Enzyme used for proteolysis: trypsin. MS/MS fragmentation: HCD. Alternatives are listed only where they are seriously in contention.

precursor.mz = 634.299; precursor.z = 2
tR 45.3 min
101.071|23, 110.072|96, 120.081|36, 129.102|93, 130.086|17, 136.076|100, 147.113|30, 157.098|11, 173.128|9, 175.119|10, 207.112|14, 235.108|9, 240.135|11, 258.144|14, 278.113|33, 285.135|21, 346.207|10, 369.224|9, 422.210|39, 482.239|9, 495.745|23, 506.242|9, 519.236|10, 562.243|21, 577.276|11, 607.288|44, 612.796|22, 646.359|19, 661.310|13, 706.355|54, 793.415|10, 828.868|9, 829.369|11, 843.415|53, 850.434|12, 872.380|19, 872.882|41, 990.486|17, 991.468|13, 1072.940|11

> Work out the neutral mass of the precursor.
Applying (m/z − 1.00728) × 2 yields 1266.583 Da.

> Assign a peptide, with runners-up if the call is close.
(carb)-AYFHVTC(cam)AQK
Probability: 0.99

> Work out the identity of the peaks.
* 147.113 = y1
* 346.207 = y3
* 506.242 = y4
* 607.288 = y5
* 706.355 = y6
* 843.415 = y7
* 422.210 = y7(2+)
* 990.486 = y8
* 495.745 = y8(2+)
* 577.276 = y9(2+)
* 278.113 = b2
* 562.243 = b4
* 661.310 = b5
* 129.102 = y1-H2O
* 130.086 = y1-NH3
* 258.144 = y2-NH3
* 285.135 = internal-FH
* 101.071 = imm Q
* 110.072 = imm H
* 120.081 = imm F
* 136.076 = imm Y

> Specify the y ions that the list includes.
y1, y3, y4, y5, y6, y7, y8 and y9.

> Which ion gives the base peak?
The annotation at m/z 136.076 is imm Y, which stands for the immonium ion of tyrosine.

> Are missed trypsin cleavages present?
The peptide contains none.

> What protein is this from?
PHD finger protein 14 (PHF14, O94880), residues 465 to 474.